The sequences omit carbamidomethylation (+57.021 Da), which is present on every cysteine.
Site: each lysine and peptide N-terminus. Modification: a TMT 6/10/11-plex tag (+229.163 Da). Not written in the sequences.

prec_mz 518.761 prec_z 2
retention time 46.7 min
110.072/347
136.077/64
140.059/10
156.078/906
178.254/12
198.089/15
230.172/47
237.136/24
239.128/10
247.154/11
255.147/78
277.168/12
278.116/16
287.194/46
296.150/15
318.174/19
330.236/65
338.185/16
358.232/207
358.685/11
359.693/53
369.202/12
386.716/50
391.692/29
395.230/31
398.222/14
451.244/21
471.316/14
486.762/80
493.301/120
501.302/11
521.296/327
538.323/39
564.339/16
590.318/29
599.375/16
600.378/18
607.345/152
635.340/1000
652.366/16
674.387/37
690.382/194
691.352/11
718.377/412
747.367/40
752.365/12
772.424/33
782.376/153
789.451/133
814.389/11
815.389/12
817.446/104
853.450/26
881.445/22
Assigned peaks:
| m/z | ion |
|---|---|
| 110.072 | H immonium |
| 136.077 | Y immonium |
| 156.078 | y1 |
| 230.172 | intact tag |
| 237.136 | y2-H2O |
| 255.147 | y2 |
| 278.116 | int(YN) |
| 287.194 | b1 |
| 330.236 | a2 |
| 338.185 | y3-CH4SO |
| 358.232 | b2 |
| 486.762 | precursor-CH4SO++ |
| 493.301 | a3 |
| 521.296 | b3 |
| 607.345 | a4 |
| 635.340 | b4 |
| 718.377 | b5-CH4SO |
| 782.376 | b5 |
| 817.446 | b6-CH4SO |
| 853.450 | a6 |
| 881.445 | b6 |
Putative peptide: GAYNM(+15.99)VH
Confidence: 0.99
Modifications: oxidation on M5
Chemical formula: C42[13C]4H70N11[15N]O13S
Monoisotopic mass: 1035.5011 Da
Matched intensity: 81%
Backbone bonds with an ion: 6 of 6
Observed mass: 1035.507 Da
Termini: one end was not made by the enzyme
Order not shown by the fragments: none

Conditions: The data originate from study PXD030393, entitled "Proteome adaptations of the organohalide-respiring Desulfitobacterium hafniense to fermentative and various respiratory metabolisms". This sample is of Desulfitobacterium hafniense DCB-2 origin. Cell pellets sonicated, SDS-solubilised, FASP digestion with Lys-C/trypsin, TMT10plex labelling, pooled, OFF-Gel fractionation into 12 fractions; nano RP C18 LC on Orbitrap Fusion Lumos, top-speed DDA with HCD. Experimental condition: strain: DCB-2; material: cells; extract: OFF-Gel peptide fraction; fraction: 10. The protease here was trypsin. Spectra were recorded on Orbitrap Fusion Lumos using HCD fragmentation.